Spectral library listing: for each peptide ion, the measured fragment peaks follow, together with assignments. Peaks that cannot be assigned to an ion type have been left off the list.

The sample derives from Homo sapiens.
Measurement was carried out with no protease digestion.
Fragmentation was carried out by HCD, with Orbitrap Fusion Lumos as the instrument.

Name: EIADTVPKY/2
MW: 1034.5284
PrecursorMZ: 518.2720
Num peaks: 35
136.076 75 Imm-Y
159.077 19 AD-CO internal
173.129 23 TV-CO internal
182.081 94 y1
183.113 25 TV-H2O internal
185.129 11 IA internal
187.072 65 AD internal
197.129 266 VP internal
199.072 24 DT-H2O internal
201.123 69 TV internal
215.139 522 a2
217.082 30 DT internal
225.124 81 b2-H2O
226.155 451 PK internal
243.134 113 b2
270.108 82 ADT-H2O internal
288.119 76 ADT internal
296.160 65 b3-H2O
310.176 125 y2
325.223 17 VPK internal
352.685 26 y6-H2O++
387.187 14 ADTV internal
388.204 55 y7-H2O++
389.216 14 y3-H2O
407.229 999 y3
411.187 46 b4-H2O
506.298 100 y4
512.235 119 b5-H2O
607.346 131 y5
611.306 14 b6-H2O
704.361 24 y6-H2O
722.372 191 y6
775.396 46 y7-H2O
793.411 457 y7
906.491 16 y8
Assignment confidence: 99%

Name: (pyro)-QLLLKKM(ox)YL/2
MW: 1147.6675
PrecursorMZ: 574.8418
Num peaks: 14
132.102 48 y1
136.076 204 Imm-Y
197.129 115 a2
295.165 178 y2
338.207 136 b3
374.240 68 y6-CH4SO++
406.243 93 y6++
506.298 96 y4-CH4SO
542.842 999 p-CH4SO++
570.294 105 y4
634.394 96 y5-CH4SO
698.392 174 y5
707.480 111 b6
811.476 122 y6
Assignment confidence: 99%

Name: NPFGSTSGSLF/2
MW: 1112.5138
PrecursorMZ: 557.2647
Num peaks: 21
120.081 676 Imm-F
166.086 999 y1
212.103 53 b2
279.170 156 y2
302.150 60 PFG internal
341.161 41 b3-H2O
342.145 35 b3-NH3
359.170 115 b3
416.193 74 b4
503.225 52 b5
586.261 90 b6-H2O
604.272 60 b6
673.295 72 b7-H2O
691.305 65 b7
730.314 95 b8-H2O
748.326 92 b8
807.363 34 a9
817.348 625 b9-H2O
835.358 298 b9
930.425 126 b10-H2O
948.443 62 b10
Assignment confidence: 99%

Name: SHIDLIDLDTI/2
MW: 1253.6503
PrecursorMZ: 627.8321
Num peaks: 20
114.091 98 y1-H2O
132.102 325 y1
189.087 128 DT-CO internal
201.123 157 ID-CO internal
215.139 118 y2-H2O
217.081 296 DT internal
225.098 557 b2
229.118 287 ID internal
233.149 534 y2
330.166 308 y3-H2O
338.182 244 b3
342.202 142 IDL internal
453.210 297 b4
538.299 155 a5
562.290 121 b10++
566.295 677 b5
679.380 620 b6
794.404 999 b7
907.490 308 b8
1022.517 689 b9
Assignment confidence: 99%